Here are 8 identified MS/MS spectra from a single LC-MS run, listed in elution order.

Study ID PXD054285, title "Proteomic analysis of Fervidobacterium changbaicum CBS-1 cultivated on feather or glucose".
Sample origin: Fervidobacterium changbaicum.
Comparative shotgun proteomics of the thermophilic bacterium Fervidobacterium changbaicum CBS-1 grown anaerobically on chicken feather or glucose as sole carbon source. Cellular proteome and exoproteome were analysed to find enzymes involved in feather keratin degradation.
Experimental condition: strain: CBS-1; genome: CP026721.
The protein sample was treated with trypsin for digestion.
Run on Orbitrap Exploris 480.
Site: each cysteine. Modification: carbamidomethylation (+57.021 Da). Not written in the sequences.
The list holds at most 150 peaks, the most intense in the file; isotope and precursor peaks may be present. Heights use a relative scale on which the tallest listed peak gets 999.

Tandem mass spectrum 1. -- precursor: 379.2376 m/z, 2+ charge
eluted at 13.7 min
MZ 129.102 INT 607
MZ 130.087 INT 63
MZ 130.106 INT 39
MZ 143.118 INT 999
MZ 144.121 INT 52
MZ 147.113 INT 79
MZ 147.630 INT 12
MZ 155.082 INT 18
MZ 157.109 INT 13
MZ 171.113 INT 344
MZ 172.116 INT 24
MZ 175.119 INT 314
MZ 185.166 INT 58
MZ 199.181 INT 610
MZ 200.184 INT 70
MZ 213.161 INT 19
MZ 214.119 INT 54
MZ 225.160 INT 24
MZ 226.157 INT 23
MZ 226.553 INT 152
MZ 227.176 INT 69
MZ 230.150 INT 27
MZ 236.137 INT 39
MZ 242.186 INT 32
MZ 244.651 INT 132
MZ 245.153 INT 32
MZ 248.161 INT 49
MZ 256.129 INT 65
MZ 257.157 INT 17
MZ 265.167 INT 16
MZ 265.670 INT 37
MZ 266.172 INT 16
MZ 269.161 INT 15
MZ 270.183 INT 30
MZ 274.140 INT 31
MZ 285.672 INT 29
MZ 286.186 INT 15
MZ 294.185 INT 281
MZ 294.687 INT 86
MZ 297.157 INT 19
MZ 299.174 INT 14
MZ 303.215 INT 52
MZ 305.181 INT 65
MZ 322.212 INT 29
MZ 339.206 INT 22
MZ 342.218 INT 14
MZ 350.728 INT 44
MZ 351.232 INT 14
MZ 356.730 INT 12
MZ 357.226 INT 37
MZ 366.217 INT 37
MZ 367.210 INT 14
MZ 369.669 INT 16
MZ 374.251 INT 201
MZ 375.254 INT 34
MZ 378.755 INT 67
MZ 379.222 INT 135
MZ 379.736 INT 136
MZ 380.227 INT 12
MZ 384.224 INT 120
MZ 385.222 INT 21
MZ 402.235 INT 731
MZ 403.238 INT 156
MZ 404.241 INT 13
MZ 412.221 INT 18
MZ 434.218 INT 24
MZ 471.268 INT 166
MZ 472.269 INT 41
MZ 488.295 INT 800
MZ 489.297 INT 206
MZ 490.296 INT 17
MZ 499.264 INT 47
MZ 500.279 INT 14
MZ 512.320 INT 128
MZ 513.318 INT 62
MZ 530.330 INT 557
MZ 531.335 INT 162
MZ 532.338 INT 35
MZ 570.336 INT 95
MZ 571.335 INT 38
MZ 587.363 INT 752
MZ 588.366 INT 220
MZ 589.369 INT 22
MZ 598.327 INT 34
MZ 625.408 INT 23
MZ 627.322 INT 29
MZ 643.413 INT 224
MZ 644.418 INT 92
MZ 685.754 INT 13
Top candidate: GLVNAKR
Match probability: 0.99
Ions assigned: 175.119 y1+; 303.215 y2+; 374.251 y3+; 488.295 y4+; 244.651 y4++; 587.363 y5+; 294.185 y5++; 350.728 y6++; 171.113 b2+; 270.183 b3+; 384.224 b4+; 157.109 y1-H2O+; 286.186 y2-NH3+; 357.226 y3-NH3+; 471.268 y4-NH3+; 236.137 y4-NH3++; 570.336 y5-NH3+; 285.672 y5-NH3++; 342.218 y6-NH3++; 366.217 b4-H2O+; 143.118 a2+; 242.186 a3+; 185.166 internal-LV-CO; 213.161 internal-LV; 214.119 internal-VN; 144.121 a2+ M+1; 172.116 b2+ M+1; 245.153 y4++ M+1; 294.687 y5++ M+1; 351.232 y6++ M+1; 375.254 y3+ M+1; 472.269 y4-NH3+ M+1; 489.297 y4+ M+1; 490.296 y4+ M+2; 571.335 y5-NH3+ M+1; 588.366 y5+ M+1; 589.369 y5+ M+2

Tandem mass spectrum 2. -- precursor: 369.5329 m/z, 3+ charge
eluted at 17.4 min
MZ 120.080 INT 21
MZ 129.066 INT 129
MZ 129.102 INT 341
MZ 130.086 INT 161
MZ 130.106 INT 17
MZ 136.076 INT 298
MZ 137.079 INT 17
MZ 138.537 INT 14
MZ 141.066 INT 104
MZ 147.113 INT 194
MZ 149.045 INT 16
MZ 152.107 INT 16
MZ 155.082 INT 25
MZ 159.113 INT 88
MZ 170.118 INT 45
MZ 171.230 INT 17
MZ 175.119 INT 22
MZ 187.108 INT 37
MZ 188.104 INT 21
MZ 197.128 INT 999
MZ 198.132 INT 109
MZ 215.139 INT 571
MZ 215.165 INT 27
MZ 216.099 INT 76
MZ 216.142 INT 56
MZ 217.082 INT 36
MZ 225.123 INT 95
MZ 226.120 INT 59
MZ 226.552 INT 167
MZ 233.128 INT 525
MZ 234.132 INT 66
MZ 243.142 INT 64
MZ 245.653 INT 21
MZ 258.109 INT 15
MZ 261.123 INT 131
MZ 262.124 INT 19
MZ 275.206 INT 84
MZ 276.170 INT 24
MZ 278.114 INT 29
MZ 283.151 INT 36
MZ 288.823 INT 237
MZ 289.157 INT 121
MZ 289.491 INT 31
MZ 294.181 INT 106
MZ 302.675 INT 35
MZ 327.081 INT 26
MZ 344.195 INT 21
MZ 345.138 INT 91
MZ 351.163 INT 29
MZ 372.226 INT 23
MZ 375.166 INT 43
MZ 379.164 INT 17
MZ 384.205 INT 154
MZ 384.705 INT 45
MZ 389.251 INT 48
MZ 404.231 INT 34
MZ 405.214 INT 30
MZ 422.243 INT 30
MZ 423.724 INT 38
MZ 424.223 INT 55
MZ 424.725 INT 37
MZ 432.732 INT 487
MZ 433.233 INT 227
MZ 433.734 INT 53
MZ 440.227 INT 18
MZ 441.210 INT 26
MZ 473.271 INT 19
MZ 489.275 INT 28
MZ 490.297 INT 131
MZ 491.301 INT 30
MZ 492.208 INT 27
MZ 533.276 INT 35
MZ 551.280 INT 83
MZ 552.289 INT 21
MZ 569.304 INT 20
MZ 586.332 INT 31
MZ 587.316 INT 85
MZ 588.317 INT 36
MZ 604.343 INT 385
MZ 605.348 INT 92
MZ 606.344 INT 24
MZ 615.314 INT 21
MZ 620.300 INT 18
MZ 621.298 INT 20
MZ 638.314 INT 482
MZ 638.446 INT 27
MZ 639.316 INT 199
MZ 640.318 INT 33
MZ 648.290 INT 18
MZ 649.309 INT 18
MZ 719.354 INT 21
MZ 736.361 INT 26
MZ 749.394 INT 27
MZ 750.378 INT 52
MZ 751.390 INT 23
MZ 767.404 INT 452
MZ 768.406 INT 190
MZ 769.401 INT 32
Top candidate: ELPYNTNKK
Match probability: 0.99
Ions assigned: 147.113 y1+; 275.206 y2+; 389.251 y3+; 490.297 y4+; 245.653 y4++; 604.343 y5+; 302.675 y5++; 767.404 y6+; 384.205 y6++; 432.732 y7++; 288.823 y7+++; 489.275 y8++; 129.102 y1-H2O+; 130.086 y1-NH3+; 372.226 y3-NH3+; 473.271 y4-NH3+; 586.332 y5-H2O+; 587.316 y5-NH3+; 749.394 y6-H2O+; 750.378 y6-NH3+; 423.724 y7-H2O++; 424.223 y7-NH3++; 225.123 b2-H2O+; 215.139 a2+; 188.104 internal-NT-CO; 216.099 internal-NT; 233.128 internal-PY-CO; 261.123 internal-PY; 278.114 internal-YN; 344.195 internal-TNK; 375.166 internal-PYN; 379.164 internal-YNT; 136.076 imm. Y; 130.106 y1-H2O+ M+1; 137.079 imm. Y M+1; 216.142 a2+ M+1; 234.132 internal-PY-CO M+1; 262.124 internal-PY M+1; 289.157 y7+++ M+1; 289.491 y7+++ M+2; 384.705 y6++ M+1; 424.725 y7-NH3++ M+1; 433.233 y7++ M+1; 433.734 y7++ M+2; 491.301 y4+ M+1; 588.317 y5-NH3+ M+1; 605.348 y5+ M+1; 768.406 y6+ M+1

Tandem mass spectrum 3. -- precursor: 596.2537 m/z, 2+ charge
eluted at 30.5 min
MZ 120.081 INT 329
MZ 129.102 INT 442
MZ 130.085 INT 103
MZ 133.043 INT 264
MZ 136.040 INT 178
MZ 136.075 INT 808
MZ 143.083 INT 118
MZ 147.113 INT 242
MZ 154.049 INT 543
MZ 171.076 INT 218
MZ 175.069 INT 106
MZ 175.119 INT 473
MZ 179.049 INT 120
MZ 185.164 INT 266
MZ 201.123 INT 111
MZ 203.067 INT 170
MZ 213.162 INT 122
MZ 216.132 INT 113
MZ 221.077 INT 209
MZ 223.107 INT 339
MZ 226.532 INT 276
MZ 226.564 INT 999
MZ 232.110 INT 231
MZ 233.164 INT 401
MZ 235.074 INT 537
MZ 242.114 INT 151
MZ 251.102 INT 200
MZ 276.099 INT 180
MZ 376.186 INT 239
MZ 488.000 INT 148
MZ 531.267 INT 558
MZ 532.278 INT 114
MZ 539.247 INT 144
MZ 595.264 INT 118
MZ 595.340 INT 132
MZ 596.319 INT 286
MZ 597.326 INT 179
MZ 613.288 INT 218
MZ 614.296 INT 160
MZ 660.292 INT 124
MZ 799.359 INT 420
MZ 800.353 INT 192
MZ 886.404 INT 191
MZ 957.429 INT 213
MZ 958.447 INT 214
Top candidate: SM(ox)ASPYYNDK
Match probability: 0.99
Ions assigned: 147.113 y1+; 376.186 y3+; 539.247 y4+; 799.359 y6+; 886.404 y7+; 957.429 y8+; 235.074 b2+; 129.102 y1-H2O+; 130.085 y1-NH3+; 171.076 b2-CH4SO+; 242.114 b3-CH4SO+; 136.075 imm. Y

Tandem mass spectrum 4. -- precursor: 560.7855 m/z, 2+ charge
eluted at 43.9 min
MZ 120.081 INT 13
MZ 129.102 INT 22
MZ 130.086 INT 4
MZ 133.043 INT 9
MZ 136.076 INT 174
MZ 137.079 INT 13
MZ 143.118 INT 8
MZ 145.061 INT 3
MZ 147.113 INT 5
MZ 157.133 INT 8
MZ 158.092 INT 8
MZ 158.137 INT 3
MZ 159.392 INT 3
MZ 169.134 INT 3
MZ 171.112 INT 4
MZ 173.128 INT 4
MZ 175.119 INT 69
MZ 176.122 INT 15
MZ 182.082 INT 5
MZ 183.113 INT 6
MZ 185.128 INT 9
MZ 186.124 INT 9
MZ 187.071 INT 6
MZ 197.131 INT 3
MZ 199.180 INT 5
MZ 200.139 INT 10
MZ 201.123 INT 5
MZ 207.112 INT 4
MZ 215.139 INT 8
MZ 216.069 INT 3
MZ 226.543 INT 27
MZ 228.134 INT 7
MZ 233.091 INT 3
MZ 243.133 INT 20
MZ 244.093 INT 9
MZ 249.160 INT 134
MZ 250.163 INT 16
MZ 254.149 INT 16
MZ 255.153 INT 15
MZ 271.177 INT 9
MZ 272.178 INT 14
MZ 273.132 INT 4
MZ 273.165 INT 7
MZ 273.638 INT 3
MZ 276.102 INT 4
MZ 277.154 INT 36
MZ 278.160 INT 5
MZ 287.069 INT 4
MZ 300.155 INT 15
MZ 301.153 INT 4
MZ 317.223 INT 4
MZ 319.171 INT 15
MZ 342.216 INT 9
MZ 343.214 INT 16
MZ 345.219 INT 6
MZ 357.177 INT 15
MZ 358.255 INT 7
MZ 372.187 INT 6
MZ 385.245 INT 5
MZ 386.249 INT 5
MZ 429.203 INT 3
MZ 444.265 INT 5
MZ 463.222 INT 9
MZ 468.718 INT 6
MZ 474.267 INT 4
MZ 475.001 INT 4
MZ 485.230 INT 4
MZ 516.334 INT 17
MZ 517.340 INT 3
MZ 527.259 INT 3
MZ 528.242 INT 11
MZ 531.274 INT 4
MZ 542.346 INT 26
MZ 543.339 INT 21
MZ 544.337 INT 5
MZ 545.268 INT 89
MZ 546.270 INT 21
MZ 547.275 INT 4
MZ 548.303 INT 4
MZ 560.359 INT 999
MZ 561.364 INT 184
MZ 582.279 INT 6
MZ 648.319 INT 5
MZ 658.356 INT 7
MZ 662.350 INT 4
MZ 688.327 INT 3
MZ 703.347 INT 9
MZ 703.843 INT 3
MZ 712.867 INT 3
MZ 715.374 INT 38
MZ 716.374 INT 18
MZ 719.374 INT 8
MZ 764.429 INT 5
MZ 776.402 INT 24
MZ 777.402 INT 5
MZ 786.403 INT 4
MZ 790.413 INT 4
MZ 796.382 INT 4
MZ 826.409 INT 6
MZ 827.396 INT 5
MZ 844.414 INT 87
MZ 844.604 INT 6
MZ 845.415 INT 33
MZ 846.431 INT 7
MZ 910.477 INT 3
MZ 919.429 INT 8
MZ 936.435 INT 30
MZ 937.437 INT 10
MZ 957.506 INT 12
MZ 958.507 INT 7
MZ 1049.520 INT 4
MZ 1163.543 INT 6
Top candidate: YLEGIPQ(deam)GSR
Match probability: 0.98
Ions assigned: 175.119 y1+; 319.171 y3+; 545.268 y5+; 273.132 y5++; 658.356 y6+; 715.374 y7+; 844.414 y8+; 957.506 y9+; 277.154 b2+; 463.222 b4+; 158.092 y1-NH3+; 527.259 y5-H2O+; 528.242 y5-NH3+; 826.409 y8-H2O+; 827.396 y8-NH3+; 249.160 a2+; 143.118 internal-GI-CO; 145.061 internal-GS; 171.112 internal-GI; 187.071 internal-EG; 215.139 internal-LE-CO; 243.133 internal-LE; 300.155 internal-LEG; 136.076 imm. Y; 137.079 imm. Y M+1; 176.122 y1+ M+1; 250.163 a2+ M+1; 278.160 b2+ M+1; 546.270 y5+ M+1; 547.275 y5+ M+2; 716.374 y7+ M+1; 845.415 y8+ M+1; 958.507 y9+ M+1

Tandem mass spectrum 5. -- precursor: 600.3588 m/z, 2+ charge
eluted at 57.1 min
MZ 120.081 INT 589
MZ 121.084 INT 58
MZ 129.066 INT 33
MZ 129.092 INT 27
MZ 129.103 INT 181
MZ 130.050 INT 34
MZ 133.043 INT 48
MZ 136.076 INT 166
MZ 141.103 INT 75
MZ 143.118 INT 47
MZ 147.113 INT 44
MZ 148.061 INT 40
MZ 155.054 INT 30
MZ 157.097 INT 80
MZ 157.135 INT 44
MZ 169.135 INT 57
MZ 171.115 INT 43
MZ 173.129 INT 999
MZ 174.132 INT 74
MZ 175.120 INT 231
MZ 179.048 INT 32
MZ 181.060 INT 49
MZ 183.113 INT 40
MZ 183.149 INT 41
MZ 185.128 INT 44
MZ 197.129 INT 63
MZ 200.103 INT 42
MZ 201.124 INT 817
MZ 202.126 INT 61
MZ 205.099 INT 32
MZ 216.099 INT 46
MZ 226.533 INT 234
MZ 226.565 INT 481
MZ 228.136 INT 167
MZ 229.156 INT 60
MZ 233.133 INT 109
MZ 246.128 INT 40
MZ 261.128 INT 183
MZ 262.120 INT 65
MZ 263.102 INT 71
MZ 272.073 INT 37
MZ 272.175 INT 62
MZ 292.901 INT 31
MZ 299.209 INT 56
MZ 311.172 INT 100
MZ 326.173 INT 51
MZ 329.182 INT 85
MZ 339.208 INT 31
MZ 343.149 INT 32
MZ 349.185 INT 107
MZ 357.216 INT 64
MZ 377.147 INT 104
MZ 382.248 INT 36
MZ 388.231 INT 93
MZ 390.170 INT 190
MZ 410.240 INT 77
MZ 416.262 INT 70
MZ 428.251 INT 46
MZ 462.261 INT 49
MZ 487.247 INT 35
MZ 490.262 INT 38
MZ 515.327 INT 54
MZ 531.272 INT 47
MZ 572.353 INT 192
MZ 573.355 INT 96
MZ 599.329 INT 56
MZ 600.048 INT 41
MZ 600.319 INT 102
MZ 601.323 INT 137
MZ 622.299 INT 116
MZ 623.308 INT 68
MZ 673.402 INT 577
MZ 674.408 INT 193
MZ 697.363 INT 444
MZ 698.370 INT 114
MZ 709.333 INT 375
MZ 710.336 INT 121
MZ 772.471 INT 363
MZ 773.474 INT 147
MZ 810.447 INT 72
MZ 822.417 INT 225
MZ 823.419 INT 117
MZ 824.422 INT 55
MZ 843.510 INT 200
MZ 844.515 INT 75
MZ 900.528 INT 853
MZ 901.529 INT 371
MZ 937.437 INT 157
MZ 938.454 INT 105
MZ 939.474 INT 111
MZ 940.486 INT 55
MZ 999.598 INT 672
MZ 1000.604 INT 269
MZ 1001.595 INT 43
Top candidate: TVVGAVTGVGLAR
Match probability: 0.99
Ions assigned: 175.120 y1+; 416.262 y4+; 515.327 y5+; 572.353 y6+; 673.402 y7+; 772.471 y8+; 843.510 y9+; 900.528 y10+; 999.598 y11+; 201.124 b2+; 357.216 b4+; 428.251 b5+; 183.113 b2-H2O+; 410.240 b5-H2O+; 173.129 a2+; 129.066 internal-GA; 129.103 internal-VG-CO; 143.118 internal-AV-CO; 157.097 internal-VG; 157.135 internal-LA-CO; 171.115 internal-AV; 185.128 internal-LA; 228.136 internal-VGA; 329.182 internal-GAVT; 174.132 a2+ M+1; 202.126 b2+ M+1; 573.355 y6+ M+1; 674.408 y7+ M+1; 773.474 y8+ M+1; 844.515 y9+ M+1; 901.529 y10+ M+1; 1000.604 y11+ M+1

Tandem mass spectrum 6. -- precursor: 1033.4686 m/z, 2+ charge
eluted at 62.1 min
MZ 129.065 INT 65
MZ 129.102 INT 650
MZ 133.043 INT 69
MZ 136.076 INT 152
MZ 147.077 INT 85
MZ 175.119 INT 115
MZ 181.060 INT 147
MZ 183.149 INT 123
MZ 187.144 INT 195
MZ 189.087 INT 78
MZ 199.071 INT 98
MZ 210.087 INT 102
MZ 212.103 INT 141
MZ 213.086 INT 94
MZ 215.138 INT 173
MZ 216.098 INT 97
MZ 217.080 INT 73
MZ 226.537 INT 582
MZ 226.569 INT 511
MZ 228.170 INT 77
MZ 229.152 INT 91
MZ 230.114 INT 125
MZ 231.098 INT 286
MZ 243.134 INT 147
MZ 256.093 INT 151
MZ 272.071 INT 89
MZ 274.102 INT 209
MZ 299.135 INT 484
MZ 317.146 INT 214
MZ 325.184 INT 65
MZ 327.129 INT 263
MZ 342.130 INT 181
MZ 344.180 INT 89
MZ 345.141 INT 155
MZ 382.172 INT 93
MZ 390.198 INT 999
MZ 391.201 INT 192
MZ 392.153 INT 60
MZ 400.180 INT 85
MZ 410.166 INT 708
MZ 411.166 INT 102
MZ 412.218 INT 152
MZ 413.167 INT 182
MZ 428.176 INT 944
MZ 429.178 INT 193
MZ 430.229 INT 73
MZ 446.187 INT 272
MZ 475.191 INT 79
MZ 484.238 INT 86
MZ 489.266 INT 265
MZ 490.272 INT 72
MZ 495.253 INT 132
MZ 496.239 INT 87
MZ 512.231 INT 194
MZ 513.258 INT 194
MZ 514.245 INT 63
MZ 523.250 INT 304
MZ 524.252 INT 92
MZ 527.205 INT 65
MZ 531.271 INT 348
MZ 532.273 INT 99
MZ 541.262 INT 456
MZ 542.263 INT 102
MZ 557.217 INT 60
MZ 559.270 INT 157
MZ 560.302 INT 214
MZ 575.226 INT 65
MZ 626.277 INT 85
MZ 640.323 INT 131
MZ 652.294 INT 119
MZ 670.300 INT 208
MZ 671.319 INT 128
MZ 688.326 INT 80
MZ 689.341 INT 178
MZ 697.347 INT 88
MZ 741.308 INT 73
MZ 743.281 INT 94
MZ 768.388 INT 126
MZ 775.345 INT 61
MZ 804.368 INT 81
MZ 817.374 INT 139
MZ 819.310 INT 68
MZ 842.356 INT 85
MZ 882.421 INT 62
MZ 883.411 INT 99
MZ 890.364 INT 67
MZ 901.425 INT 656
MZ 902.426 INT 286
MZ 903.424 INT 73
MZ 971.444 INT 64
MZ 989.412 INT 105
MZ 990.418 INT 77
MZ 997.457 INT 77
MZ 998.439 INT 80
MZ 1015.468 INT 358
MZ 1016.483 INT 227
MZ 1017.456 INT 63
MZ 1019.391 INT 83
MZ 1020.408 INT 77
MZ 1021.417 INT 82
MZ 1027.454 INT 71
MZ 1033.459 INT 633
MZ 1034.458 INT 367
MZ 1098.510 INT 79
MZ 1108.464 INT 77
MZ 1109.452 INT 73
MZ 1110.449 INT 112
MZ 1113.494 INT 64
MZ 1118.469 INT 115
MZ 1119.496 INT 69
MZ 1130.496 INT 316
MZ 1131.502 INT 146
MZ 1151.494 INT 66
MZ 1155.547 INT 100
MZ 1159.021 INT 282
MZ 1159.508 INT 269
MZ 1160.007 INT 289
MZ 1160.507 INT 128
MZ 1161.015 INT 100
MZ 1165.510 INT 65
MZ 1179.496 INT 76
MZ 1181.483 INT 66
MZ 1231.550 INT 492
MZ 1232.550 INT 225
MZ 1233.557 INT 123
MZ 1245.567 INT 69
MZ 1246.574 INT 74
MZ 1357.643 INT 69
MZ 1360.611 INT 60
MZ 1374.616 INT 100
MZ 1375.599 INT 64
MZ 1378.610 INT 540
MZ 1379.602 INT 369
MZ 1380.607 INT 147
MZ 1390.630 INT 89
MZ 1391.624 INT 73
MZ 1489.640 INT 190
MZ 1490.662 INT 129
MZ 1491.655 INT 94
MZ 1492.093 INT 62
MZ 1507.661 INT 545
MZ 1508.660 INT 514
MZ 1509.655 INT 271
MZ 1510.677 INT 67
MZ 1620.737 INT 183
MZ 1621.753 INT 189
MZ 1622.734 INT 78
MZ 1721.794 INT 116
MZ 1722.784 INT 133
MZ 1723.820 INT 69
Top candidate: ESGATIEFTDNPDEAVKGAD
Match probability: 0.99
Ions assigned: 390.198 y4+; 489.266 y5+; 560.302 y6+; 689.341 y7+; 804.368 y8+; 901.425 y9+; 1015.468 y10+; 1130.496 y11+; 1231.550 y12+; 1378.610 y13+; 1507.661 y14+; 1620.737 y15+; 1721.794 y16+; 217.080 b2+; 274.102 b3+; 345.141 b4+; 446.187 b5+; 559.270 b6+; 1165.510 b11+; 883.411 y9-H2O+; 997.457 y10-H2O+; 998.439 y10-NH3+; 1360.611 y13-H2O+; 1489.640 y14-H2O+; 199.071 b2-H2O+; 256.093 b3-H2O+; 327.129 b4-H2O+; 428.176 b5-H2O+; 541.262 b6-H2O+; 670.300 b7-H2O+; 817.374 b8-H2O+; 189.087 a2+; 317.146 a4+; 1033.459 parent++; 129.065 internal-GA; 187.144 internal-TI-CO; 212.103 internal-NP; 213.086 internal-PD; 215.138 internal-TI; 216.098 internal-SGA; 228.170 internal-VK; 230.114 internal-GAT; 243.134 internal-IE; 342.130 internal-PDE; 344.180 internal-TIE; 413.167 internal-PDEA; 512.231 internal-PDEAV; 391.201 y4+ M+1; 429.178 b5-H2O+ M+1; 490.272 y5+ M+1; 542.263 b6-H2O+ M+1; 902.426 y9+ M+1; 903.424 y9+ M+2; 1131.502 y11+ M+1; 1232.550 y12+ M+1; 1233.557 y12+ M+2; 1379.602 y13+ M+1; 1380.607 y13+ M+2; 1508.660 y14+ M+1; 1509.655 y14+ M+2; 1621.753 y15+ M+1; 1722.784 y16+ M+1

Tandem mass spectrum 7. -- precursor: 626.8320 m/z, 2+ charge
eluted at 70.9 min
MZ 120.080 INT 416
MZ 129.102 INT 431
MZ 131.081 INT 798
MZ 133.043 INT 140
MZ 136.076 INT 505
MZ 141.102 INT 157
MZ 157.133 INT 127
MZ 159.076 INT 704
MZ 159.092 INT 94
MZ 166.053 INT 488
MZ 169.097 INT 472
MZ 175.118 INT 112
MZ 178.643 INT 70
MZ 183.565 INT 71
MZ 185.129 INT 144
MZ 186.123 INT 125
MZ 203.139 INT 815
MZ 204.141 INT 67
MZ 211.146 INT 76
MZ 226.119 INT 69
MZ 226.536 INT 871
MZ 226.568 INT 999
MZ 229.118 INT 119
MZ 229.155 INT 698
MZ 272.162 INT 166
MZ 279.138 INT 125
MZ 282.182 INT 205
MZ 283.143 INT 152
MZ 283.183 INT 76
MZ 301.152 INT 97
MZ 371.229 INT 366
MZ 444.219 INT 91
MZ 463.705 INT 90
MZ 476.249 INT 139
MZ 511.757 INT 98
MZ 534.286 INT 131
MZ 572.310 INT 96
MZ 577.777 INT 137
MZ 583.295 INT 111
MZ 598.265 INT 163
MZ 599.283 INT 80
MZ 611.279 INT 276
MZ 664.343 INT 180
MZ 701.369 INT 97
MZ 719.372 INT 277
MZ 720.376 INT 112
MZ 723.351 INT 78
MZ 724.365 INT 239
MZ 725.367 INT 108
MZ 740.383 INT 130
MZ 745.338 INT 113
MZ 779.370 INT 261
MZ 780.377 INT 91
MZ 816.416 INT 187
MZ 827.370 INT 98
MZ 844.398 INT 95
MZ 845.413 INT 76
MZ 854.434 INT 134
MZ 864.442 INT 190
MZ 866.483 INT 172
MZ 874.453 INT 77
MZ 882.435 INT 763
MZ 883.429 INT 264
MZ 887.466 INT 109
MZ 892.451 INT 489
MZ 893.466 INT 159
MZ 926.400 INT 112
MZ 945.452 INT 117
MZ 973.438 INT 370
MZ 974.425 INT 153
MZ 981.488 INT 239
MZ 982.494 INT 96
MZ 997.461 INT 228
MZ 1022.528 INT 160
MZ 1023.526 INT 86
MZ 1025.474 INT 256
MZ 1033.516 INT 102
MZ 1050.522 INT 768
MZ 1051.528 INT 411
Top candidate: SAIDGKFYPALA
Match probability: 0.99
Ions assigned: 203.139 y2+; 371.229 y4+; 534.286 y5+; 866.483 y8+; 981.488 y9+; 159.076 b2+; 272.162 b3+; 572.310 b6+; 719.372 b7+; 882.435 b8+; 1050.522 b10+; 185.129 y2-H2O+; 701.369 b7-H2O+; 864.442 b8-H2O+; 1033.516 b10-NH3+; 131.081 a2+; 1022.528 a10+; 282.182 internal-PAL; 301.152 internal-DGK; 120.080 imm. F; 136.076 imm. Y; 204.141 y2+ M+1; 283.183 internal-PAL M+1; 720.376 b7+ M+1; 982.494 y9+ M+1; 1023.526 a10+ M+1; 1051.528 b10+ M+1

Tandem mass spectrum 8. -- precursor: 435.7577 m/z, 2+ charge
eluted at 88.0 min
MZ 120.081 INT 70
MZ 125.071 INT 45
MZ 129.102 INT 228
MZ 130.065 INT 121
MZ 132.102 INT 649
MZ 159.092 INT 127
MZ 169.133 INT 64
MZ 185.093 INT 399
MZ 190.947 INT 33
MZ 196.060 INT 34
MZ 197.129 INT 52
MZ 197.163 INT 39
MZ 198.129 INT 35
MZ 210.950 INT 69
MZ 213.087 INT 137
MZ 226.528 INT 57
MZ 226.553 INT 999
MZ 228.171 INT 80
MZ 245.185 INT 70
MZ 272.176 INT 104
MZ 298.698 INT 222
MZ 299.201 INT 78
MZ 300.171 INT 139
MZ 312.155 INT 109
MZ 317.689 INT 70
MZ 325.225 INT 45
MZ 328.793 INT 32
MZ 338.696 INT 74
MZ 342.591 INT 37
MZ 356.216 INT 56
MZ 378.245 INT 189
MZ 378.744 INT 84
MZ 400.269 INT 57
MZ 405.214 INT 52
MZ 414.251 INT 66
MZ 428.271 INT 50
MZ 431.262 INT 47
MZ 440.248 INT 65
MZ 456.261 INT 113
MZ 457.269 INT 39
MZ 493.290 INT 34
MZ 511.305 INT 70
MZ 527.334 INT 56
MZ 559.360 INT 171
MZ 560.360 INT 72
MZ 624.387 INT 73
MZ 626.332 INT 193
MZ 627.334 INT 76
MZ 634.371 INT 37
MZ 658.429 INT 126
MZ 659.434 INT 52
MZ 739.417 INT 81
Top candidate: DPVKWLL
Match probability: 0.99
Ions assigned: 132.102 y1+; 245.185 y2+; 431.262 y3+; 559.360 y4+; 658.429 y5+; 378.245 y6++; 213.087 b2+; 312.155 b3+; 440.248 b4+; 626.332 b5+; 739.417 b6+; 185.093 a2+; 169.133 internal-PV-CO; 197.129 internal-PV; 228.171 internal-VK; 272.176 internal-WL-CO; 300.171 internal-WL; 325.225 internal-PVK; 414.251 internal-VKW; 511.305 internal-PVKW; 527.334 internal-VKWL; 624.387 internal-PVKWL; 159.092 imm. W; 378.744 y6++ M+1; 560.360 y4+ M+1; 627.334 b5+ M+1; 659.434 y5+ M+1